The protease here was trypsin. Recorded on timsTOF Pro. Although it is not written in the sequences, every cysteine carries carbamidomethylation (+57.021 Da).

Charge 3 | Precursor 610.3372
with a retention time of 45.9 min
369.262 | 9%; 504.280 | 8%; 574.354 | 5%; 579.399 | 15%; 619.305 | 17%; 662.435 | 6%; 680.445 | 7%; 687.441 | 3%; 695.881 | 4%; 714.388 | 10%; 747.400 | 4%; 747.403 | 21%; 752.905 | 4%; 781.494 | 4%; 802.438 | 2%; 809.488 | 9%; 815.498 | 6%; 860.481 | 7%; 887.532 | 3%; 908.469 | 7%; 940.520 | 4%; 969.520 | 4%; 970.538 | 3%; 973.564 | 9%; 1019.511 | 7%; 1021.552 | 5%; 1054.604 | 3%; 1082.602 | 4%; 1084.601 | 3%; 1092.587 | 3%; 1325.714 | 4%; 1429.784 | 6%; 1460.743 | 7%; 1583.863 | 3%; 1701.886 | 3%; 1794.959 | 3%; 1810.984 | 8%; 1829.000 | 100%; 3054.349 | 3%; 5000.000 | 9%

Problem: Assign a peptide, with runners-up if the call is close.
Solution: RVLPLTECLKDTVER, 99%

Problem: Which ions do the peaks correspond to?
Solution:
369.262,b3
504.280,y4
579.399,b5
619.305,y5
662.435,b6-H2O
680.445,b6
747.400,y6
781.494,a7
809.488,b7
860.481,y7
969.520,b8
1054.604,a9
1082.602,b9
1325.714,b11
1460.743,y12
1829.000,precursor
Probable co-eluting peptide: LNVNGGAIALGHPLGGSGAR [z=3] - y8 714.388, y10 908.469, y11 1021.552, y12 1092.587